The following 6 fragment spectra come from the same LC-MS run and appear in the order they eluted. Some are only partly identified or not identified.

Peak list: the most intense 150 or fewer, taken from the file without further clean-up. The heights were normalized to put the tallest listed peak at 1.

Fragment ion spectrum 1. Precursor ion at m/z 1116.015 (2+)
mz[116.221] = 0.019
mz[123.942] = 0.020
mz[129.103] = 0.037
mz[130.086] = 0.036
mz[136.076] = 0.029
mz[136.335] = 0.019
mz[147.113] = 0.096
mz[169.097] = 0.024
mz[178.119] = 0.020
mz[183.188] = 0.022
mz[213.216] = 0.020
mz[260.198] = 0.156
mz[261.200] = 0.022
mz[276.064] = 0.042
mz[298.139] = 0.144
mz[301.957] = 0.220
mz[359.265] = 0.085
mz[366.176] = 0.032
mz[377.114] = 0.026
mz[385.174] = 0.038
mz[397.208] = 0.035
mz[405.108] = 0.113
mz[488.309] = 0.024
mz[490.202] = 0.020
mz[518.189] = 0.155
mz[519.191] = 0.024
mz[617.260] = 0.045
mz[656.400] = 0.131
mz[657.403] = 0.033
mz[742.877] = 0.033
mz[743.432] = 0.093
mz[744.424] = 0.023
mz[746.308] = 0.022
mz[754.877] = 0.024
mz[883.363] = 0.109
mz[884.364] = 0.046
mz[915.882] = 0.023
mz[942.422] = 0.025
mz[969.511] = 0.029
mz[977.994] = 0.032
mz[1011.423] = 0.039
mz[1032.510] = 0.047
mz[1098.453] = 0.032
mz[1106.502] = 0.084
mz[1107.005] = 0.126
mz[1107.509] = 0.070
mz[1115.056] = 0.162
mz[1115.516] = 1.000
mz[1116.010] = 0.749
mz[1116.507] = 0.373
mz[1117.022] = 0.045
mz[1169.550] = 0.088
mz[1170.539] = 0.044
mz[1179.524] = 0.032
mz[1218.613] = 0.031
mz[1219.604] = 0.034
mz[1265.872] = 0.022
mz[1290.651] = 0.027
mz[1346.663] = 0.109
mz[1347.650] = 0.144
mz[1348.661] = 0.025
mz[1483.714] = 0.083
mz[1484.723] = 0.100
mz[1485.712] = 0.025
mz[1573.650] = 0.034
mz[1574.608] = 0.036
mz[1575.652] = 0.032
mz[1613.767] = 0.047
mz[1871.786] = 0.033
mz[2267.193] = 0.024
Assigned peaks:
y1 +K	147.113
y2 +I	260.198
y3 +V	359.265
y4 +E	488.309
y6 +PA	656.400
y7 +S	743.432
y9 +C[+57.0215]E	1032.510
y11 +SV	1218.613
y13 +GA	1346.663
y14 +H	1483.714
b2 +C[+57.0215]D	276.064
b3 +E	405.108
b4 +L	518.189
b5 +V	617.260
b6 +E	746.308
b7 +H	883.363
b9 +GA	1011.423
b10 +S	1098.453
y1-18	129.103
y1-17	130.086
b11-18	1179.524
a3	377.114
precursor-17^2	1106.502
PA internal	169.097
PAE internal	298.139
VEH internal	366.176
ESPA internal	385.174
PAEV internal	397.208
y2 isotope	261.200
b4 isotope	519.191
y6 isotope	657.403
b7 isotope	884.364
precursor-17^2 isotope	1107.005
precursor-17^2 2nd isotope	1107.509
y14 isotope	1484.723
Best candidate: C[+57.0215]DELVEHGASVC[+57.0215]ESPAEVIK via the M+2 peak
Estimated confidence: very strong
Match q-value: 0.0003
Observed mass: 2230.015 Da (M+2 peak)
Residues whose order the peaks leave open: C1-D2, G8-A9, C12-E13, P15-A16

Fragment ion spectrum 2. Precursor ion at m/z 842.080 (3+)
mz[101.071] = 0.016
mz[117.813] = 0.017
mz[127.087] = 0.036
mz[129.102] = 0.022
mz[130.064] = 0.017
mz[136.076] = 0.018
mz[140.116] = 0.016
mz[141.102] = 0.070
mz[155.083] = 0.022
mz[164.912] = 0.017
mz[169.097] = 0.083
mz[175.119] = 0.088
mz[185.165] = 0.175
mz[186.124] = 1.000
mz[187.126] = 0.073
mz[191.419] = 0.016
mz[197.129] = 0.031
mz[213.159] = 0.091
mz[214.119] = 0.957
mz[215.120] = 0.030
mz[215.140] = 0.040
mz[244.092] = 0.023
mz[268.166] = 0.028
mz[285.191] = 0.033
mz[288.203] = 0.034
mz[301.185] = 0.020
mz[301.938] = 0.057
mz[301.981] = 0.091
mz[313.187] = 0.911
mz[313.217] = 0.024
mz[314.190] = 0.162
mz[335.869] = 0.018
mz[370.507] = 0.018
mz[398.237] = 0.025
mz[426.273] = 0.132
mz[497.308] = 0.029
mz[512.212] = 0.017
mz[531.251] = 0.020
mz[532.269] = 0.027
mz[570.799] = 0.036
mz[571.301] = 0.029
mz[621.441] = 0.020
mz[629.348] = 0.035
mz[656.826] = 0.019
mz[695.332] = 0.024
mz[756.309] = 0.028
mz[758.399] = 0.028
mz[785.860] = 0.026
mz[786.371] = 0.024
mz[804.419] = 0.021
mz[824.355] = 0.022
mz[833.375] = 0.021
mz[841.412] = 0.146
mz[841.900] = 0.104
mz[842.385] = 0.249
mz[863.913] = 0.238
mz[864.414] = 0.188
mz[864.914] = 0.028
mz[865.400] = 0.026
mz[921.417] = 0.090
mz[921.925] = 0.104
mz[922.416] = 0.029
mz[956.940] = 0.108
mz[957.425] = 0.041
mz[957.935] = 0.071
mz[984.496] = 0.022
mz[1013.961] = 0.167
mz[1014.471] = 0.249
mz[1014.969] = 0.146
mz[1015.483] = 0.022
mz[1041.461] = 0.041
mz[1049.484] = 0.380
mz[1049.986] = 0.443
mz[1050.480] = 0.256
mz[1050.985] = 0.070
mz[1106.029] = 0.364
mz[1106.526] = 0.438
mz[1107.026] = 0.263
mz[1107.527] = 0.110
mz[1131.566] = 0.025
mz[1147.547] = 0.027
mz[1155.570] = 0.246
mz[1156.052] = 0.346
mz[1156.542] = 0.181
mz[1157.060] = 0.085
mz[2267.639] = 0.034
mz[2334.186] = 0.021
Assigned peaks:
y1 +R	175.119
y2 +I	288.203
y5 +GFH	629.348
y6 +E	758.399
y8 +PE	984.496
y9^2 +R	570.799
y11^2 +GD	656.826
y13^2 +EE	785.860
y15^2 +GV	863.913
y16^2 +D	921.417
y17^2 +A	956.940
y18^2 +N	1013.961
y19^2 +A	1049.484
y20^2 +I	1106.029
y21^2 +V	1155.570
b2 +NV	214.119
b3 +V	313.187
b4 +I	426.273
b5 +A	497.308
b20-17^2	1041.461
a2	186.124
a3	285.191
VI-28 internal	185.165
VI internal	213.159
ADG internal	244.092
VIAN internal	398.237
a2 isotope	187.126
b2 isotope	215.120
b3 isotope	314.190
y9^2 isotope	571.301
y15^2 isotope	864.414
y15^2 2nd isotope	864.914
y16^2 isotope	921.925
y18^2 isotope	1014.471
y18^2 2nd isotope	1014.969
y19^2 isotope	1049.986
y19^2 2nd isotope	1050.480
y19^2 3rd isotope	1050.985
y20^2 isotope	1106.526
y20^2 2nd isotope	1107.026
y20^2 3rd isotope	1107.527
Best candidate: NVVIANADGVEEGDRPEEGFHIR via the M+1 peak
Estimated confidence: very strong
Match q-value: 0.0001
Observed mass: 2523.218 Da (M+1 peak)
Residues whose order the peaks leave open: N1-V2, G9-V10, G13-D14, P16-E17, G19-H21

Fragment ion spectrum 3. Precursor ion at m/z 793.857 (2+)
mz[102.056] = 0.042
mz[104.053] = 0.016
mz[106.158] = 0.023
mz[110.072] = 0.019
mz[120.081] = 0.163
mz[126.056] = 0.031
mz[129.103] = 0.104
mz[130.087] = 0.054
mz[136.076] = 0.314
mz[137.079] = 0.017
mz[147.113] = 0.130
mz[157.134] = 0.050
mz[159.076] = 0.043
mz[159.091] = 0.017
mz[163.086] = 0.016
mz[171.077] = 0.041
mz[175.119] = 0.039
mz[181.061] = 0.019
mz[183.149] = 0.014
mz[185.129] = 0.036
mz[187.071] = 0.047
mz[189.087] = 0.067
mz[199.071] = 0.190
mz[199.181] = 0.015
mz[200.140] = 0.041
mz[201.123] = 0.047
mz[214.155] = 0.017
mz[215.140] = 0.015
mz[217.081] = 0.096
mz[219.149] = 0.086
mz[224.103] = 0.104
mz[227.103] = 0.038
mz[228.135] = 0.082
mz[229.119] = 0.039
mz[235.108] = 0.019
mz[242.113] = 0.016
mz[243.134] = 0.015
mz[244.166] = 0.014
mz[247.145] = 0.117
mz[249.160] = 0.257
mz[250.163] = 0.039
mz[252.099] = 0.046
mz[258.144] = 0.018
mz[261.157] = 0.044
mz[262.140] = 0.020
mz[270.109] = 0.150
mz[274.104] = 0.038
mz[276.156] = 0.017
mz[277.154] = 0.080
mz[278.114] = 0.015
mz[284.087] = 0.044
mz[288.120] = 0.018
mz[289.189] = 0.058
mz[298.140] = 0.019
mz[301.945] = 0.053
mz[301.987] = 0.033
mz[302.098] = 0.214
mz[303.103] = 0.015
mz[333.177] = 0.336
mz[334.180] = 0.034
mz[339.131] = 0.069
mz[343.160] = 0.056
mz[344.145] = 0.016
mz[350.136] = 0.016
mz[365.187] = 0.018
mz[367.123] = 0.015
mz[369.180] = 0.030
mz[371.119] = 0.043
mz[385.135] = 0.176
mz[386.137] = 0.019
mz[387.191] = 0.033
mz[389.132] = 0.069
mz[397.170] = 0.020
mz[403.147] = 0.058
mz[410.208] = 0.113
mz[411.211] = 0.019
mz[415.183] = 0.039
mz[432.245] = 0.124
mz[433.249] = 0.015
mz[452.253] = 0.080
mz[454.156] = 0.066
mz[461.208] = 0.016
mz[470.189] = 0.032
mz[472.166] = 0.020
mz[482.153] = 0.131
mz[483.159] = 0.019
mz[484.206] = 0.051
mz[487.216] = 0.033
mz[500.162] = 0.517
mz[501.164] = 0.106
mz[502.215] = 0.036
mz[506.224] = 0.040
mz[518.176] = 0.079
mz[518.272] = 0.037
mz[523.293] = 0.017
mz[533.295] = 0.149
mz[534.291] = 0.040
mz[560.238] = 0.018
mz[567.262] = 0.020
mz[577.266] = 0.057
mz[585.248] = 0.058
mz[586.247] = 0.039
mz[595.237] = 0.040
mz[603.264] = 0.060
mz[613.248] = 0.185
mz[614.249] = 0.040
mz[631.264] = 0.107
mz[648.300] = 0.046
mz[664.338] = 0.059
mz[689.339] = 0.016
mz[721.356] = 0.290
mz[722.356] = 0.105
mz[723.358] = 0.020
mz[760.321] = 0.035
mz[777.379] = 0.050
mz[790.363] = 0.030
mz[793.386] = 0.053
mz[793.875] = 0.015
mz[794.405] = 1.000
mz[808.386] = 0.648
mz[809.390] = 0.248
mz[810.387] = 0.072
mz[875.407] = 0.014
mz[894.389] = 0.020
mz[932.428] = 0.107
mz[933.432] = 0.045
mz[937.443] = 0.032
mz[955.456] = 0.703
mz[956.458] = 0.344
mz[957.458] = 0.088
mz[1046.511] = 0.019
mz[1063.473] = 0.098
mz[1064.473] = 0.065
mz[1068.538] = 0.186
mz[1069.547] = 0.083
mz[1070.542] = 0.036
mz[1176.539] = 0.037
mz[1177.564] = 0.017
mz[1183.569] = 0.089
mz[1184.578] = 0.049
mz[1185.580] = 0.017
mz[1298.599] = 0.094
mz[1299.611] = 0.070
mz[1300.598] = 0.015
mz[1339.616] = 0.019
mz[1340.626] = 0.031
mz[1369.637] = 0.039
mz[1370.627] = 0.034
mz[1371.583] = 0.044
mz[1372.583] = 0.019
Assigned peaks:
y1 +K	147.113
y2 +E	276.156
y3 +G	333.177
y4 +V	432.245
y5 +T	533.295
y6 +M	664.338
y7 +G	721.356
y8 +S	808.386
y9 +F	955.456
y10 +L	1068.538
y11 +D	1183.569
y12 +D	1298.599
y13 +A	1369.637
b2 +ES	217.081
b3 +A	288.120
b4 +D	403.147
b5 +D	518.176
b6 +L	631.264
y1-18	129.103
y1-17	130.087
y2-18	258.144
y9-18	937.443
b2-18	199.071
b3-18	270.109
b4-18	385.135
b5-18	500.162
b6-18	613.248
b7-18	760.321
a1	102.056
a2	189.087
a6	603.264
SA internal	159.076
AD internal	187.071
TV internal	201.123
DL internal	229.119
FS internal	235.108
SAD internal	274.104
ADD internal	302.098
DDL internal	344.145
TVGE internal	387.191
SADD internal	389.132
ADDL internal	415.183
immonium M	104.053
immonium F	120.081
ADD internal isotope	303.103
y3 isotope	334.180
b4-18 isotope	386.137
y4 isotope	433.249
b5-18 isotope	501.164
b6-18 isotope	614.249
y7 isotope	722.356
y7 2nd isotope	723.358
y8 isotope	809.390
y8 2nd isotope	810.387
y9 isotope	956.458
y9 2nd isotope	957.458
y10 isotope	1069.547
y10 2nd isotope	1070.542
y11 isotope	1184.578
y11 2nd isotope	1185.580
y12 isotope	1299.611
Best candidate: ESADDLFSGMTVGEK via the M+1 peak
Estimated confidence: very strong
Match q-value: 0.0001
Observed mass: 1585.699 Da (M+1 peak)
Residues whose order the peaks leave open: E1-S2

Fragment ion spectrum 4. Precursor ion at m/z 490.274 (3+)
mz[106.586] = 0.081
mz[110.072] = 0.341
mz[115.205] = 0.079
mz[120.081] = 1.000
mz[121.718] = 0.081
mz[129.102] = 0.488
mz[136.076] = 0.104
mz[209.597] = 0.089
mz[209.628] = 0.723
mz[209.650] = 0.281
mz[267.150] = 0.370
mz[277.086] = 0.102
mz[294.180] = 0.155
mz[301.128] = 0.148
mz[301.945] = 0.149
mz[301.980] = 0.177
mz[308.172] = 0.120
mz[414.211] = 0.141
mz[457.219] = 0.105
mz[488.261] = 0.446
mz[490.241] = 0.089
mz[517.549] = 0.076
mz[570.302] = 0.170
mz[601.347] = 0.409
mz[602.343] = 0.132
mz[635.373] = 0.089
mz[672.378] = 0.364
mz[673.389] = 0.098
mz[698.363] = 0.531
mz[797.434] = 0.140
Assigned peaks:
y2 +FK	294.180
y4 +GH	488.261
y5 +L	601.347
y6 +A	672.378
b3 +[+43.0058]-LYH	457.219
b4 +L	570.302
b5 +Q	698.363
b6 +V	797.434
y3-17	414.211
a1	129.102
YH internal	301.128
LGH internal	308.172
immonium H	110.072
immonium F	120.081
immonium Y	136.076
Best candidate: [+43.0058]-LYHLQVALGHFK
Estimated confidence: moderate
Observed mass: 1467.800 Da

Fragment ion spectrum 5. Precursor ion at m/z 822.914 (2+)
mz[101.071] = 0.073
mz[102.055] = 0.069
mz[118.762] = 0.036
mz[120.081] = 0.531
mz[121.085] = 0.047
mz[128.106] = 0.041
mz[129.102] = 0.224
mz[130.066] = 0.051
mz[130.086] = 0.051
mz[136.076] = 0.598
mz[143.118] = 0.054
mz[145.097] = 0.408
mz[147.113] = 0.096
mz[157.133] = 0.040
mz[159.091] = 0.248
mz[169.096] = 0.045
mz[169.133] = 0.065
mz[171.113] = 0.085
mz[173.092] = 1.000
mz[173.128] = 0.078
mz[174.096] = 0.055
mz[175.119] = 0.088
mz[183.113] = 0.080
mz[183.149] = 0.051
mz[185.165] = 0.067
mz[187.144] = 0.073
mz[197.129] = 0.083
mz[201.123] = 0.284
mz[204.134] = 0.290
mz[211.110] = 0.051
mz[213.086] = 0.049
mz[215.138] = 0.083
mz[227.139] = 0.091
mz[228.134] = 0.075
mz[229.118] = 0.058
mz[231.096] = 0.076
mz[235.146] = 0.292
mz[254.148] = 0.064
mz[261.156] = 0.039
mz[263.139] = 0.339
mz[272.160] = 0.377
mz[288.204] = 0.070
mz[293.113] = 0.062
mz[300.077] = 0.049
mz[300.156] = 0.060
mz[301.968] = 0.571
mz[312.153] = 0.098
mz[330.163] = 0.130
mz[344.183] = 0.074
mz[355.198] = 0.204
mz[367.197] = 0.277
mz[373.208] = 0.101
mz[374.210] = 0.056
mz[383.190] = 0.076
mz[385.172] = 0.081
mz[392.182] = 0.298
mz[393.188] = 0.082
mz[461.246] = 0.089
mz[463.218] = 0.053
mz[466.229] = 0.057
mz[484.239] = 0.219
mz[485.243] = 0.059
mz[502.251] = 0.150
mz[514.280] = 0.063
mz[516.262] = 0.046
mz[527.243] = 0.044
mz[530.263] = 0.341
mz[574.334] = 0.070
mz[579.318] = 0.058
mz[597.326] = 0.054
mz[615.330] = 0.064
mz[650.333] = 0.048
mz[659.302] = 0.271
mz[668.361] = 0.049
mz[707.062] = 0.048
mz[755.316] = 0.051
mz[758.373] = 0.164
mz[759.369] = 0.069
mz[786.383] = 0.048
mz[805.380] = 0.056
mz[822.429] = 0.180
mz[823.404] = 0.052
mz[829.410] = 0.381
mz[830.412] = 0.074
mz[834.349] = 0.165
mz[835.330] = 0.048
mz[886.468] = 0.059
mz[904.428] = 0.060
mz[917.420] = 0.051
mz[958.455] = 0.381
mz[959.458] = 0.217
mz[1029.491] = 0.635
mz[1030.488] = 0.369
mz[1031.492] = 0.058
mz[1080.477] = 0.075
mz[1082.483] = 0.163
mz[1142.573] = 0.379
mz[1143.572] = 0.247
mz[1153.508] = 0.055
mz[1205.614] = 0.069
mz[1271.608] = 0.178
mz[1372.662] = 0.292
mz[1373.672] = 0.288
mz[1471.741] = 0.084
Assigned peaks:
y1 +K	147.113
y2 +G	204.134
y3 +Y	367.197
y4 +Y	530.263
y5 +E	659.302
y6 +V	758.373
y7 +A	829.410
y8 +E	958.455
y9 +A	1029.491
y10 +L	1142.573
y11 +E	1271.608
y12 +T	1372.662
y13 +V	1471.741
b2 +TA	173.092
b3 +V	272.160
b4 +T	373.208
b5 +E	502.251
b6 +L	615.330
y1-18	129.102
y1-17	130.086
b3-18	254.148
b4-18	355.198
b5-18	484.239
b6-18	597.326
b7-18	668.361
a2	145.097
AV-28 internal	143.118
AV internal	171.113
VT-28 internal	173.128
VT-18 internal	183.113
VT internal	201.123
VE-18 internal	211.110
TE-18 internal	213.086
VE internal	229.118
TE internal	231.096
EY internal	293.113
EAV internal	300.156
TEL internal	344.183
VEY internal	392.182
AVEY internal	463.218
immonium E	102.055
immonium Y	136.076
b2 isotope	174.096
b4 isotope	374.210
VEY internal isotope	393.188
b5-18 isotope	485.243
y7 isotope	830.412
y8 isotope	959.458
y9 isotope	1030.488
y9 2nd isotope	1031.492
y10 isotope	1143.572
y12 isotope	1373.672
Best candidate: TAVTELAEAVEYYGK via the M+1 peak
Estimated confidence: very strong
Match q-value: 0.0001
Observed mass: 1643.813 Da (M+1 peak)
Residues whose order the peaks leave open: T1-A2

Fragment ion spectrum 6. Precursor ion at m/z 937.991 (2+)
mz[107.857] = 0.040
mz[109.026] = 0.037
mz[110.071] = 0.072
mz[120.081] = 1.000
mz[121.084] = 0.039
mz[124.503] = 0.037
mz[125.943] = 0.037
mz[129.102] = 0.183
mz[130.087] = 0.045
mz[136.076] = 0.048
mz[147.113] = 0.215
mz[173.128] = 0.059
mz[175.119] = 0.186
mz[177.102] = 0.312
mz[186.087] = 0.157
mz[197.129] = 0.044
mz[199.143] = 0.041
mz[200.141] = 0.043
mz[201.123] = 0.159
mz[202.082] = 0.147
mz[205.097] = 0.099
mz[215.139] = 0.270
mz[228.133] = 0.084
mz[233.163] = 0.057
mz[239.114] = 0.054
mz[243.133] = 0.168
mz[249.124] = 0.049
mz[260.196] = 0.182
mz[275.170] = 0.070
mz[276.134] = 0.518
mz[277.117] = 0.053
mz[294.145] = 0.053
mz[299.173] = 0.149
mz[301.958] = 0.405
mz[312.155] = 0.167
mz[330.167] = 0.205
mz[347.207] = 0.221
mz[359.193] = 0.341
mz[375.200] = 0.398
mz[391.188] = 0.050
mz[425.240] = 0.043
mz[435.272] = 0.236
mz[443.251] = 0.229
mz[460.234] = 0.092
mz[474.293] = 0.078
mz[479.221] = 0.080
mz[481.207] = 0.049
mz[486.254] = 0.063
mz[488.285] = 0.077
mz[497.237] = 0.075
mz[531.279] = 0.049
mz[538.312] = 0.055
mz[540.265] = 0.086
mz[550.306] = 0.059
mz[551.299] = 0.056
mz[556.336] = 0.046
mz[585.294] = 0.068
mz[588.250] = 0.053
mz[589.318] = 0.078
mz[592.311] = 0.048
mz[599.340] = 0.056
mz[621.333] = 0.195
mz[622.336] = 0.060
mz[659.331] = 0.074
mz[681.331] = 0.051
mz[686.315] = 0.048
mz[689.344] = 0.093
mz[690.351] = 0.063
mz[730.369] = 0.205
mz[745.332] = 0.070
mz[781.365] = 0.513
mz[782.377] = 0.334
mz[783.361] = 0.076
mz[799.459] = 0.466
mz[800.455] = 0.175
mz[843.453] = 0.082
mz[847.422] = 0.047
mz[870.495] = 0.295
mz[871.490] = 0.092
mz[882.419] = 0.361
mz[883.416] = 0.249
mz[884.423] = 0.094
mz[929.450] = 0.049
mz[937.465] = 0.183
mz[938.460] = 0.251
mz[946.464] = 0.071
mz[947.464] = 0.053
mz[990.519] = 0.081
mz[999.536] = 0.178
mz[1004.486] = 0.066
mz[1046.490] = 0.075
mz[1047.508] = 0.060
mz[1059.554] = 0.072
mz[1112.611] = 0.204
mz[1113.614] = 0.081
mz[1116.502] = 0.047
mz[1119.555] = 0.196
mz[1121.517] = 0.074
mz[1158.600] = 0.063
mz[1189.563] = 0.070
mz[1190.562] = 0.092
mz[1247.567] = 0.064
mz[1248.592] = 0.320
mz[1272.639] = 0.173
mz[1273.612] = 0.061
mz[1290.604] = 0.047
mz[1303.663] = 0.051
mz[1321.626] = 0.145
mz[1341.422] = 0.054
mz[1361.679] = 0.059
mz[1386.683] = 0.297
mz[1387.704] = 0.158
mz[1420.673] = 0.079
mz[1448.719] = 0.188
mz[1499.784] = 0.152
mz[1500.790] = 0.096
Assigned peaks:
y1 +K	147.113
y2 +I	260.196
y4 +VD	474.293
y5 +D	589.318
y7 +PL	799.459
y8 +A	870.495
y9 +E	999.536
y10 +L	1112.611
y11 +C[+57.0215]	1272.639
y12 +N	1386.683
b3 +AGF	276.134
b4 +V	375.200
b5 +L	488.285
b9	1004.486
b14	1499.784
y1-18	129.102
y1-17	130.087
b6-17	585.294
b7-17	745.332
a4	347.207
PLDV internal	425.240
PLDVD internal	540.265
immonium F	120.081
immonium F isotope	121.084
y8 isotope	871.490
y10 isotope	1113.614
b14 isotope	1500.790
Best candidate: AGFVLNC[+57.0215]LEAPLDVDIK via the M+1 peak
Estimated confidence: very strong
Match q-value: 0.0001
Observed mass: 1873.967 Da (M+1 peak)
Residues whose order the peaks leave open: A1-F3, P11-L12

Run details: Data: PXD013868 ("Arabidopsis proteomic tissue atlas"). organism=Arabidopsis thaliana. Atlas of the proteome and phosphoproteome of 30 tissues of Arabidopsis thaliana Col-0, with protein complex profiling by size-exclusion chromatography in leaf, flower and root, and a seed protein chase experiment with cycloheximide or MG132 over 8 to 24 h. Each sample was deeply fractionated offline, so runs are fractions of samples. Sample details: strain: Columbia-0; genotype: wild type. Proteins were subjected to digestion with trypsin. Fragmentation: HCD; instrument: Q Exactive HF.